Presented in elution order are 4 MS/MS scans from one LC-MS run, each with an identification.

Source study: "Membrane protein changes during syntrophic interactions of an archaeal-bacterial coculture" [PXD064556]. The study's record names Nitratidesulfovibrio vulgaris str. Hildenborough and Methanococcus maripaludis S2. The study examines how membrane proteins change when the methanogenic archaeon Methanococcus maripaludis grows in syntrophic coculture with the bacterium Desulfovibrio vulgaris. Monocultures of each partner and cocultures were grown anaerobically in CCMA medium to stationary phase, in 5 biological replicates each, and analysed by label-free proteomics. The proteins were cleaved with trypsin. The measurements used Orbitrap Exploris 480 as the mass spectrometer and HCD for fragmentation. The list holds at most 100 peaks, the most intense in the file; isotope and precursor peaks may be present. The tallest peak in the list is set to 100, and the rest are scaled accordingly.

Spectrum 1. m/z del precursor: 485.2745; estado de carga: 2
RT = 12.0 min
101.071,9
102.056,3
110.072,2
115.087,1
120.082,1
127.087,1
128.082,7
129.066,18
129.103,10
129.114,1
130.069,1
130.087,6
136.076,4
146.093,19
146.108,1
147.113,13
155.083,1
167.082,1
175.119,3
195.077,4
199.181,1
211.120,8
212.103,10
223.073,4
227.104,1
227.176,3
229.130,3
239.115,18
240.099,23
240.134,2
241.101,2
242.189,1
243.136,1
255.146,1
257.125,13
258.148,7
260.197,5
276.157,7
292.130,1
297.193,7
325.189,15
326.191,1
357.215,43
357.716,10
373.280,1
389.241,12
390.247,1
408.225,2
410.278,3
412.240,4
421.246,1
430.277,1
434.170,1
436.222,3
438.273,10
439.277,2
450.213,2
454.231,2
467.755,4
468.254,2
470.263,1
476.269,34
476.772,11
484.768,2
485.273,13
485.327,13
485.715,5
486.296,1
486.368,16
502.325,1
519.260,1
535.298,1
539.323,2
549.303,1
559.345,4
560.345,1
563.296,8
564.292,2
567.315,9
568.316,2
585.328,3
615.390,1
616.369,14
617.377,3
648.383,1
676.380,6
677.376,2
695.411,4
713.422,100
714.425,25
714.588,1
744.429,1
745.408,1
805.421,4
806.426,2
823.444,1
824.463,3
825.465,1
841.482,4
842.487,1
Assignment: QQPGGIIEK (very strong, 99%)
Modified residues: none | Chemical formula: C42H72N12O14 | Mass error: +5.5 ppm | Explained intensity: 74% | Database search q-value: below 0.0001 | Measured neutral mass: 968.534 Da
Fragment annotation: [(147.113, "y1+"), (276.157, "y2+"), (389.241, "y3+"), (502.325, "y4+"), (559.345, "y5+"), (616.369, "y6+"), (713.422, "y7+"), (357.215, "y7++"), (841.482, "y8+"), (421.246, "y8++"), (257.125, "b2+"), (129.103, "y1-H2O+"), (130.087, "y1-NH3+"), (258.148, "y2-H2O+"), (695.411, "y7-H2O+"), (824.463, "y8-NH3+"), (412.240, "y8-H2O++"), (239.115, "b2-H2O+"), (240.099, "b2-NH3+"), (450.213, "b5-H2O+"), (563.296, "b6-H2O+"), (676.380, "b7-H2O+"), (805.421, "b8-H2O+"), (101.071, "a1+"), (229.130, "a2+"), (476.269, "precursor-H2O++"), (485.273, "precursor++"), (127.087, "int PG-CO"), (155.083, "int PG"), (199.181, "int II-CO"), (212.103, "int PGG"), (227.176, "int II"), (243.136, "int IE"), (325.189, "int PGGI"), (438.273, "int PGGII"), (567.315, "int PGGIIE"), (102.056, "imm E"), (241.101, "b2-NH3+ isotope"), (326.191, "int PGGI isotope"), (357.716, "y7++ isotope"), (390.247, "y3+ isotope"), (439.277, "int PGGII isotope"), (476.772, "precursor-H2O++ isotope"), (560.345, "y5+ isotope"), (568.316, "int PGGIIE isotope"), (617.377, "y6+ isotope"), (714.425, "y7+ isotope"), (806.426, "b8-H2O+ isotope"), (825.465, "y8-NH3+ isotope"), (842.487, "y8+ isotope")]

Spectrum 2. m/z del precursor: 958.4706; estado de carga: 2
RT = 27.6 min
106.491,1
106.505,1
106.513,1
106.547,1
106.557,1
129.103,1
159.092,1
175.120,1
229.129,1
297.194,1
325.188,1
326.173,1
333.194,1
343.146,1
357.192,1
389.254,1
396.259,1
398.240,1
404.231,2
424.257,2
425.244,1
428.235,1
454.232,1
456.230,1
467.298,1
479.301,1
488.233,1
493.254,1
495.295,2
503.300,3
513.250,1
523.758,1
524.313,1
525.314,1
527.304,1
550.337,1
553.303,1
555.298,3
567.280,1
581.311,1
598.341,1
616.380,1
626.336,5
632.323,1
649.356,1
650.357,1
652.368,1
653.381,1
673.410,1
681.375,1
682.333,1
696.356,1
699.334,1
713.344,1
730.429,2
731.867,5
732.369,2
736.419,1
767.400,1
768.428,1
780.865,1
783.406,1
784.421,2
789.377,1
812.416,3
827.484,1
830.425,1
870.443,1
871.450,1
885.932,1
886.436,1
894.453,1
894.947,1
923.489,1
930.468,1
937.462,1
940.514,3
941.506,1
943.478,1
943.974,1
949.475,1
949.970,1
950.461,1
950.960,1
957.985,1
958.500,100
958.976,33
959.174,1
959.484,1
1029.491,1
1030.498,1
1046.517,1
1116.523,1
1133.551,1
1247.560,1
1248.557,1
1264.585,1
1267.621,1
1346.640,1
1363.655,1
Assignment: GAPLDVVMSPGAGDRGGFGR (strong, 90%)
Modified residues: none | Chemical formula: C81H130N26O26S | Mass error: -5.4 ppm | Explained intensity: 10% | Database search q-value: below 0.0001 | Measured neutral mass: 1914.927 Da
Fragment annotation: [(175.120, "y1+"), (493.254, "y5+"), (649.356, "y6+"), (949.475, "y10+"), (1046.517, "y11+"), (523.758, "y11++"), (1133.551, "y12+"), (567.280, "y12++"), (1264.585, "y13+"), (1363.655, "y14+"), (682.333, "y14++"), (731.867, "y15++"), (789.377, "y16++"), (894.453, "y18++"), (454.232, "b5+"), (553.303, "b6+"), (652.368, "b7+"), (783.406, "b8+"), (870.443, "b9+"), (1267.621, "b14+"), (632.323, "y6-NH3+"), (1029.491, "y11-NH3+"), (1116.523, "y12-NH3+"), (1247.560, "y13-NH3+"), (1346.640, "y14-NH3+"), (780.865, "y16-NH3++"), (885.932, "y18-NH3++"), (326.173, "int PLD"), (425.244, "int PLDV"), (524.313, "int PLDVV"), (650.357, "y6+ isotope"), (732.369, "y15++ isotope"), (871.450, "b9+ isotope"), (886.436, "y18-NH3++ isotope"), (1030.498, "y11-NH3+ isotope"), (1248.557, "y13-NH3+ isotope")]

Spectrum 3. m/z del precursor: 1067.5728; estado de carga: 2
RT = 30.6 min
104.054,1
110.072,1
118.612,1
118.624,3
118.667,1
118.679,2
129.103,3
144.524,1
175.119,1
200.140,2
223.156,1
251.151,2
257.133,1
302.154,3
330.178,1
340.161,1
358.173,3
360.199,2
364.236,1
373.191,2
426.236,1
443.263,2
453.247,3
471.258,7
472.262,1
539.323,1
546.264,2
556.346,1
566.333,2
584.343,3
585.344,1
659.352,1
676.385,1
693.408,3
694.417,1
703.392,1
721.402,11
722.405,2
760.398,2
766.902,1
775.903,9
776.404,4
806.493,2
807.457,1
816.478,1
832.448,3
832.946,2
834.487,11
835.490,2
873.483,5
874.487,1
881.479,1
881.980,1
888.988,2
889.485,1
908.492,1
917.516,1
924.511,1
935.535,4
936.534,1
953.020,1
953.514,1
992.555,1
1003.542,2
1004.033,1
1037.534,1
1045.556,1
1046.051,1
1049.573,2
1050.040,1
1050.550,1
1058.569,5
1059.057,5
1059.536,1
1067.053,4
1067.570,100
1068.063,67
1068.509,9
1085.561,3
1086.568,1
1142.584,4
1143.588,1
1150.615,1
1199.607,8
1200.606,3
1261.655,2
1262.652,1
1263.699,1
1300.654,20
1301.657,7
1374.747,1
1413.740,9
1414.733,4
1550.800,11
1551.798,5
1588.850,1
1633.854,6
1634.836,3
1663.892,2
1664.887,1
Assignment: GATGALIHITGGPDLTLGEANR (very strong, 99%)
Modified residues: none | Chemical formula: C91H152N28O31 | Mass error: +6.2 ppm | Explained intensity: 87% | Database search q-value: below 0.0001 | Measured neutral mass: 2133.131 Da
Fragment annotation: [(175.119, "y1+"), (360.199, "y3+"), (546.264, "y5+"), (659.352, "y6+"), (760.398, "y7+"), (873.483, "y8+"), (1085.561, "y10+"), (1142.584, "y11+"), (1199.607, "y12+"), (1300.654, "y13+"), (1413.740, "y14+"), (1550.800, "y15+"), (775.903, "y15++"), (1663.892, "y16+"), (832.448, "y16++"), (888.988, "y17++"), (924.511, "y18++"), (953.020, "y19++"), (1003.542, "y20++"), (358.173, "b5+"), (471.258, "b6+"), (584.343, "b7+"), (721.402, "b8+"), (834.487, "b9+"), (935.535, "b10+"), (992.555, "b11+"), (1049.573, "b12+"), (1261.655, "b14+"), (1374.747, "b15+"), (766.902, "y15-H2O++"), (340.161, "b5-H2O+"), (453.247, "b6-H2O+"), (566.333, "b7-H2O+"), (703.392, "b8-H2O+"), (816.478, "b9-H2O+"), (917.516, "b10-H2O+"), (330.178, "a5+"), (443.263, "a6+"), (556.346, "a7+"), (693.408, "a8+"), (806.493, "a9+"), (1058.569, "precursor-H2O++"), (1059.057, "precursor-NH3++"), (1067.570, "precursor++"), (223.156, "int IH-CO"), (251.151, "int IH"), (364.236, "int LIH"), (110.072, "imm H"), (472.262, "b6+ isotope"), (585.344, "b7+ isotope"), (694.417, "a8+ isotope"), (722.405, "b8+ isotope"), (776.404, "y15++ isotope"), (832.946, "y16++ isotope"), (835.490, "b9+ isotope"), (874.487, "y8+ isotope"), (889.485, "y17++ isotope"), (936.534, "b10+ isotope"), (953.514, "y19++ isotope"), (1068.063, "precursor++ isotope"), (1086.568, "y10+ isotope"), (1143.588, "y11+ isotope"), (1200.606, "y12+ isotope"), (1262.652, "b14+ isotope"), (1301.657, "y13+ isotope"), (1414.733, "y14+ isotope"), (1551.798, "y15+ isotope"), (1664.887, "y16+ isotope")]

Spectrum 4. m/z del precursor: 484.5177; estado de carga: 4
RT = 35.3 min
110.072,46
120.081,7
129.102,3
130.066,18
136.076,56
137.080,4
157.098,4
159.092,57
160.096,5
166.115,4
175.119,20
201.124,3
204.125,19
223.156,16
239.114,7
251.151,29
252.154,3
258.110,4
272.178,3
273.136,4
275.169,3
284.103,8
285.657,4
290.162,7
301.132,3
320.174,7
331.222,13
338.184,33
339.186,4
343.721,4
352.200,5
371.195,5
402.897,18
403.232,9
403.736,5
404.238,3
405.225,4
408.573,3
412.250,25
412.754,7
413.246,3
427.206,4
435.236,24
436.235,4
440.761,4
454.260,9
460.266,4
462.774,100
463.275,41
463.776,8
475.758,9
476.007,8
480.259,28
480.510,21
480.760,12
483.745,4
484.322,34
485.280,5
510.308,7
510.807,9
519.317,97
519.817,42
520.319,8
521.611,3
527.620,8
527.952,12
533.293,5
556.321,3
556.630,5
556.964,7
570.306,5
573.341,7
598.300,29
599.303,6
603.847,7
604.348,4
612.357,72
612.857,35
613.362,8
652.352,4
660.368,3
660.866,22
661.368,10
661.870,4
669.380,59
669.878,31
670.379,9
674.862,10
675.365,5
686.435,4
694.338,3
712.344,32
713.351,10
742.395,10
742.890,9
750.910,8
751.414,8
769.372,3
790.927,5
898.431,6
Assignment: HLSPYNWLTHIIERR (very strong, 99%)
Modified residues: none | Chemical formula: C89H135N27O22 | Mass error: +7.3 ppm | Explained intensity: 82% | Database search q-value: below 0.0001 | Measured neutral mass: 1934.042 Da
Fragment annotation: [(175.119, "y1+"), (331.222, "y2+"), (166.115, "y2++"), (460.266, "y3+"), (686.435, "y5+"), (343.721, "y5++"), (412.250, "y6++"), (275.169, "y6+++"), (462.774, "y7++"), (519.317, "y8++"), (612.357, "y9++"), (408.573, "y9+++"), (669.380, "y10++"), (750.910, "y11++"), (533.293, "y12+++"), (251.151, "b2+"), (338.184, "b3+"), (435.236, "b4+"), (598.300, "b5+"), (712.344, "b6+"), (898.431, "b7+"), (556.321, "y4-NH3+"), (454.260, "y7-NH3++"), (510.308, "y8-H2O++"), (510.807, "y8-NH3++"), (603.847, "y9-NH3++"), (660.368, "y10-H2O++"), (660.866, "y10-NH3++"), (742.395, "y11-NH3++"), (790.927, "y12-NH3++"), (320.174, "b3-H2O+"), (694.338, "b6-H2O+"), (223.156, "a2+"), (570.306, "a5+"), (480.259, "precursor-NH3++++"), (201.124, "int LS"), (239.114, "int TH"), (273.136, "int NW-CO"), (301.132, "int NW"), (352.200, "int LTH"), (110.072, "imm H"), (136.076, "imm Y"), (159.092, "imm W"), (137.080, "imm Y isotope"), (160.096, "imm W isotope"), (252.154, "b2+ isotope"), (339.186, "b3+ isotope"), (412.754, "y6++ isotope"), (463.275, "y7++ isotope"), (463.776, "y7++ 2nd isotope"), (480.510, "precursor-NH3++++ isotope"), (480.760, "precursor-NH3++++ 2nd isotope"), (519.817, "y8++ isotope"), (520.319, "y8++ 2nd isotope"), (599.303, "b5+ isotope"), (604.348, "y9-NH3++ isotope"), (612.857, "y9++ isotope"), (613.362, "y9++ 2nd isotope"), (661.368, "y10-NH3++ isotope"), (661.870, "y10-NH3++ 2nd isotope"), (669.878, "y10++ isotope"), (670.379, "y10++ 2nd isotope"), (713.351, "b6+ isotope"), (742.890, "y11-NH3++ isotope"), (751.414, "y11++ isotope")]